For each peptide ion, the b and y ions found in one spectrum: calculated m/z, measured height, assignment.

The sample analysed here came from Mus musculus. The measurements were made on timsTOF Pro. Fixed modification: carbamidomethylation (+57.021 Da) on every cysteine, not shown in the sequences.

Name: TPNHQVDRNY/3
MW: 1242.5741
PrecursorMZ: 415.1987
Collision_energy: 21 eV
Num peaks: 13
339.172 274 b6++
450.210 116 b4
452.225 218 y3
466.223 172 y7++
523.244 460 y8++
531.757 297 b9++
567.252 260 y4
571.771 999 y9++
578.268 260 b5
666.321 270 y5
794.379 223 y6
931.438 223 y7
1045.481 158 y8

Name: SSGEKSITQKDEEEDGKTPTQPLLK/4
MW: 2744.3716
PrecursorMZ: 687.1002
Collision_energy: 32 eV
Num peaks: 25
345.177 381 b7++
398.750 583 y7++
449.274 270 y8++
470.334 506 y4
489.230 500 b5
541.832 527 y10++
581.291 569 b11++
598.392 312 y5
599.346 700 y11++
689.346 146 b7
699.440 381 y6
728.388 312 y13++
790.394 472 b8
796.493 458 y7
832.368 999 b15++
850.423 500 y15++
860.879 742 b16++
897.540 284 y8
914.470 430 y16++
918.453 173 b9
924.927 298 b17++
975.450 708 b18++
978.500 458 y17++
1029.023 437 y18++
1046.548 201 b10

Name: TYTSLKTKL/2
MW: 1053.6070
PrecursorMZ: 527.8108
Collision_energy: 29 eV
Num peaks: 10
361.245 256 y3
366.166 999 b3
489.340 418 y4
602.424 435 y5
689.456 401 y6
694.377 213 b6
790.503 632 y7
795.425 683 b7
923.520 452 b8
953.567 77 y8

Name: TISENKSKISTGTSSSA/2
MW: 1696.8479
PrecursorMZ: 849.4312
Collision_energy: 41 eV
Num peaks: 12
351.151 468 y4
431.214 796 b4
509.220 890 y6
545.257 609 b5
610.268 937 y7
673.352 359 b6
697.300 999 y8
760.384 562 b7
810.384 140 y9
888.479 749 b8
1001.563 671 b9
1025.511 406 y11

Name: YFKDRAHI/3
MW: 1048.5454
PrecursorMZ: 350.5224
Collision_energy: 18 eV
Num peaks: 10
311.139 260 b2
370.214 493 y6++
391.203 30 b6++
443.748 999 y7++
459.733 596 b7++
496.299 193 y4
554.261 170 b4
611.326 330 y5
710.362 73 b5
739.421 183 y6

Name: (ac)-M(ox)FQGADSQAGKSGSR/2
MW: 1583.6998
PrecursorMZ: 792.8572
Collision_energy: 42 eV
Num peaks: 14
337.122 718 b2
406.204 689 y4
465.180 324 b3
522.202 999 b4
534.299 816 y5
591.321 985 y6
593.239 971 b5
662.358 633 y7
708.266 549 b6
790.417 774 y8
795.298 915 b7
877.449 380 y9
992.476 872 y10
1063.513 478 y11

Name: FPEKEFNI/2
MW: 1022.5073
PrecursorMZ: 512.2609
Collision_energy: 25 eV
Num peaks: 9
374.171 589 b3
393.213 558 y3
502.266 356 b4
631.309 263 b5
650.351 550 y5
778.377 534 b6
779.393 736 y6
876.446 999 y7
892.420 263 b7

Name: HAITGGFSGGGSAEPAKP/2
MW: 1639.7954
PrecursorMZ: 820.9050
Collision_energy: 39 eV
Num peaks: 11
412.255 999 y4
423.235 712 b4
480.257 899 b5
541.298 662 y5
684.346 137 b7
699.367 662 y7
771.378 524 b8
885.421 400 b10
942.443 275 b11
957.464 112 y11
1100.512 375 b13

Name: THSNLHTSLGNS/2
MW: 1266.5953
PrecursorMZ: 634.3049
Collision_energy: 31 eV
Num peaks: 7
326.146 859 b3
440.189 999 b4
553.273 911 b5
690.332 386 b6
878.411 806 b8
1029.496 368 y10
1048.517 648 b10

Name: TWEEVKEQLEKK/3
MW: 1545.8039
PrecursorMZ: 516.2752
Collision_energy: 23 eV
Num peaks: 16
404.250 99 y3
417.177 85 b3
451.716 145 b7++
451.769 189 y7++
501.303 131 y8++
517.334 91 y4
546.219 104 b4
565.824 184 y9++
572.288 137 b9++
630.346 999 y10++
645.288 17 b5
645.393 91 y5
723.385 128 y11++
774.436 116 y6
902.531 81 y7
1001.599 147 y8